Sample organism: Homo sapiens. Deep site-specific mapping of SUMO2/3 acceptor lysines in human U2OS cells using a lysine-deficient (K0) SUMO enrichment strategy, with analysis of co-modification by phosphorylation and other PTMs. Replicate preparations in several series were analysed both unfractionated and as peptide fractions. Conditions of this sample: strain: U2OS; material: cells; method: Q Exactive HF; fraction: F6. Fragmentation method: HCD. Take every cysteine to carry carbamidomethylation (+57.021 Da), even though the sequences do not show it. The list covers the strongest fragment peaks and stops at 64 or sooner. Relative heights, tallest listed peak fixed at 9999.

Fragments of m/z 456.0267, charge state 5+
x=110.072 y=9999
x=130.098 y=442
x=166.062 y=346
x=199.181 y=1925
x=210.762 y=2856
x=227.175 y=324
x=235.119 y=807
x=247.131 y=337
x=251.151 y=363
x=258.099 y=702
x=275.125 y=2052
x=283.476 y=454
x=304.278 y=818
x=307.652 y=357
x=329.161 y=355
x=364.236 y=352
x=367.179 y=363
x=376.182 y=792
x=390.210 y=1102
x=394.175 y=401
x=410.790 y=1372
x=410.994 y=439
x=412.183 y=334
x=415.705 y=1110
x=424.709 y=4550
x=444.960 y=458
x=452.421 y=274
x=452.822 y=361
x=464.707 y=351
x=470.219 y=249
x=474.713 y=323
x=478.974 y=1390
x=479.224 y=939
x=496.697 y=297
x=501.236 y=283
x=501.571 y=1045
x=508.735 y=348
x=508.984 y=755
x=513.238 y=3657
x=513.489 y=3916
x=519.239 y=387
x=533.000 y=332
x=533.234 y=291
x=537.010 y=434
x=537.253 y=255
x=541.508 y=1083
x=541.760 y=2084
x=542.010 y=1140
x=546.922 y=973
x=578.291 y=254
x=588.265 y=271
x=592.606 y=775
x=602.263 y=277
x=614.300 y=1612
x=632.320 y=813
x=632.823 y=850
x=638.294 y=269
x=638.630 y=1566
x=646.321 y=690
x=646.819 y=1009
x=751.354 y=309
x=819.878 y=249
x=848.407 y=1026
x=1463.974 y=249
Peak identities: Imm-H at 110.072, y7++ at 424.709, internal HH at 275.125, a2 at 199.181, y5 at 614.300, y16^5 at 410.790, y7-H2O++ at 415.705, y3 at 390.210, y7 at 848.407, b10++ iso1 at 646.819, y13+++ at 546.922, internal HP at 235.119, y6++ at 376.182, y14+++ at 592.606, b10++ at 646.321, y7+++ at 283.476, y16^5 iso1 at 410.994, y6-H2O++ at 367.179, b4++ at 251.151, y5++ at 307.652, y8+++ at 329.161, b3 at 364.236, internal HH-CO at 247.131, internal HHH at 412.183, b2 at 227.175, y6 at 751.354, y12+++ at 501.236, precursor-H2O^5 at 452.421, y15+++ at 638.294, y13++ at 819.878
ID: ILHHHHHQNHHPHSHSQR [confident]
Modifications: none
Elemental formula: C97H138N42O24
Cleavages seen: 10 of 17
Protein: Zinc transporter ZIP6 (SLC39A6, Q13433)
Location: 564-581
Measured neutral mass: 2275.097 Da